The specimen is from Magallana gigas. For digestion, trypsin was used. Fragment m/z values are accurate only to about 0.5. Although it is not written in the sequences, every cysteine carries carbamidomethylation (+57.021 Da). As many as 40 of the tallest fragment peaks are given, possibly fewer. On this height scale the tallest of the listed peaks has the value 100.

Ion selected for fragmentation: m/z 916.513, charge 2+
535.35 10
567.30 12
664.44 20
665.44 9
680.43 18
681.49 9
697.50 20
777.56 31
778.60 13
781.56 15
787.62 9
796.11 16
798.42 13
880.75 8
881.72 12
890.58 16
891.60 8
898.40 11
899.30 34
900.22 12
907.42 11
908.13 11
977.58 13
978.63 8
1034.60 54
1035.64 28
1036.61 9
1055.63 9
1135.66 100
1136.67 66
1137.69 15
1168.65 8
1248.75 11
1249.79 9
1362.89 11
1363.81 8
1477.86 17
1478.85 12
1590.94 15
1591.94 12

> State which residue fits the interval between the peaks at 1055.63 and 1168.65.
gap=113.02; residue=leucine or isoleucine (L/I); residue mass=113.08

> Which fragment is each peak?
y4 (535.35); y5 +E (664.44); y6 +L (777.56); y7 +I (890.58); y8 +S (977.58); y9 +G (1034.60); y10 +T (1135.66); y11 +I (1248.75); y12 +N (1362.89); y13 +D (1477.86); y14 +I (1590.94); y14²⁺ (796.11); b6 (697.50); b7 +T (798.42); b10 +GSI (1055.63); b11 +L (1168.65); b5-NH3 (567.30); b6-NH3 (680.43); b7-NH3 (781.56); precursor-H2O²⁺ (907.42); y5 isotope (665.44); b6-NH3 isotope (681.49); y6 isotope (778.60); y7 isotope (891.60); y8 isotope (978.63); y9 isotope (1035.64); y10 isotope (1136.67); y11 isotope (1249.79); y12 isotope (1363.81); y13 isotope (1478.85); y14 isotope (1591.94)

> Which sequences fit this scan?
LQIDNITGSILEQFLK (0.99)

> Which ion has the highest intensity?
It is y10 at m/z 1135.66: the last 10 residues (TGSILEQFLK), charge 1+.

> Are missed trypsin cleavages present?
Missed sites: 0.

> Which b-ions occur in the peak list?
b6, b7, b10 and b11.